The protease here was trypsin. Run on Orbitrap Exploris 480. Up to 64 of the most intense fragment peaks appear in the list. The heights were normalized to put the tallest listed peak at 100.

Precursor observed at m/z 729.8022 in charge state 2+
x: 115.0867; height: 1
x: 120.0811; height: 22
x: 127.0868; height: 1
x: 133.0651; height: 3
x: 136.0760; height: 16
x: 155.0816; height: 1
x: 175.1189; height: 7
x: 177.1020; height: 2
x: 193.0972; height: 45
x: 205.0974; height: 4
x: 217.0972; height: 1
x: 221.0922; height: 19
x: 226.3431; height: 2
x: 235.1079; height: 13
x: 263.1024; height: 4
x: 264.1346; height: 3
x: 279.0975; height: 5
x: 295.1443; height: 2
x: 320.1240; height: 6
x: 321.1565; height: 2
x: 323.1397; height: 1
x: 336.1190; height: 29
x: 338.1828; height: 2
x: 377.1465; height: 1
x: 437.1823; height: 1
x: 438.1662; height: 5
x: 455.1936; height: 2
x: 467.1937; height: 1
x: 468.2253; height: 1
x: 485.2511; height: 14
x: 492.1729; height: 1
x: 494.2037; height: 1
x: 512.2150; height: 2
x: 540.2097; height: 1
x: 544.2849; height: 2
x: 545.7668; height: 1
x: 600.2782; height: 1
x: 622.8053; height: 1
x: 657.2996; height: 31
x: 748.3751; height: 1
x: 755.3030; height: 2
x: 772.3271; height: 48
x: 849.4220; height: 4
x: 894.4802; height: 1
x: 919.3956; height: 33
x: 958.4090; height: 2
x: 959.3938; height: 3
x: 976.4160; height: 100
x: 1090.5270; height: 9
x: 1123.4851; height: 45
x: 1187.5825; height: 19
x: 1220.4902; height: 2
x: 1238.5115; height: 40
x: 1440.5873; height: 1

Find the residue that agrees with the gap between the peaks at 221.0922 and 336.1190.
That is a gap of 115.0268, so it matches aspartate (D) (residue mass 115.0269).

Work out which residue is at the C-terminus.
R = arginine.

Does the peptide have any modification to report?
None to report.

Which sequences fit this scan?
1) GYDFGFDGDFYR 99%

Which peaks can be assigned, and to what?
976.4160 y8, 772.3271 y6, 1123.4851 y9, 193.0972 a2, 1238.5115 y10, 919.3956 y7, 657.2996 y5, 336.1190 b3, 120.0811 imm(F), 221.0922 b2, 136.0760 imm(Y), 485.2511 y3, 235.1079 int DF-CO, 175.1189 y1, 320.1240 int DFG, 279.0975 int YD, 263.1024 int DF, 205.0974 int FG, 959.3938 y8-NH3, 177.1020 int FG-CO, 958.4090 y8-H2O, 512.2150 a5, 338.1828 y2, 755.3030 y6-NH3, 321.1565 y2-NH3, 468.2253 y3-NH3, 600.2782 y4, 377.1465 int GFDG, 467.1937 int DFGF, 540.2097 b5

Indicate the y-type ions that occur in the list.
y1, y2, y3, y4, y5, y6, y7, y8, y9 and y10.